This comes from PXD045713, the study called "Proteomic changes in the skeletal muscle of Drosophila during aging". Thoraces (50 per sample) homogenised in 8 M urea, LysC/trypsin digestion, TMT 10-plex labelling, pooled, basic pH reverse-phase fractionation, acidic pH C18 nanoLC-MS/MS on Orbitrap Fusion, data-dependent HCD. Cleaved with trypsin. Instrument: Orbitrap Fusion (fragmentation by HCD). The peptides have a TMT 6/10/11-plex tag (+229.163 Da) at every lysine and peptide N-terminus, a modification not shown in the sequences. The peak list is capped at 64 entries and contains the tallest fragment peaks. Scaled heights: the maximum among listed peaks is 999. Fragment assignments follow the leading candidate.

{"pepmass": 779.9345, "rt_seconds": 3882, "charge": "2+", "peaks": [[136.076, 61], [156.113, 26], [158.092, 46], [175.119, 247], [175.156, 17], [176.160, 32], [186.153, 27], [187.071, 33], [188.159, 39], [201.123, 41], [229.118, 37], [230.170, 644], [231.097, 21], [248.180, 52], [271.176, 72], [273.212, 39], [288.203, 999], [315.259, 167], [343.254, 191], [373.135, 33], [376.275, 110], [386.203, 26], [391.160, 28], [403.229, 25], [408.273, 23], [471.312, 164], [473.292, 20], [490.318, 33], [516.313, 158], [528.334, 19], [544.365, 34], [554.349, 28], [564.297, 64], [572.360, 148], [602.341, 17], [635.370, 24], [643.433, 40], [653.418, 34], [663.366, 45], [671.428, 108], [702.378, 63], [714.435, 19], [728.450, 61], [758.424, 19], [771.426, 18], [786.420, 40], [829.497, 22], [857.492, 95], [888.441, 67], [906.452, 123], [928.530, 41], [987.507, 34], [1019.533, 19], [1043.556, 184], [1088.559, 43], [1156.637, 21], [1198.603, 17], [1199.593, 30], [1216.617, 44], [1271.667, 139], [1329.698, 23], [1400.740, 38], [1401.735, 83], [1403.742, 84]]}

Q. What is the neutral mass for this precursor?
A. First m/z − 1.00728, then × 2: 1557.854 Da.

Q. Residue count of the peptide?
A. 12 residues long.

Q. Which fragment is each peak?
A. 175.119 y1, 288.203 y2, 403.229 y3, 516.313 y4, 702.378 y6, 888.441 y8, 987.507 y9, 1088.559 y10, 1216.617 y11, 343.254 b1, 471.312 b2, 572.360 b3, 671.428 b4, 728.450 b5, 857.492 b6, 928.530 b7, 1043.556 b8, 1156.637 b9, 1271.667 b10, 158.092 y1-NH3, 271.176 y2-NH3, 386.203 y3-NH3, 1198.603 y11-H2O, 1199.593 y11-NH3, 554.349 b3-H2O, 653.418 b4-H2O, 315.259 a1, 544.365 a3, 643.433 a4, 829.497 a6, 771.426 prec-NH3^2+, 187.071 int GE, 201.123 int TV, 229.118 int DI, 373.135 int GEAD, 230.170 whole tag

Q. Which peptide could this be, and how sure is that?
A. IQTVGEADIDLR
Match confidence: 0.99

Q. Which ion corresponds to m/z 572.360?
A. The peak at m/z 572.360 is the ion b3, which here means the first 3 residues (IQT), charge 1+.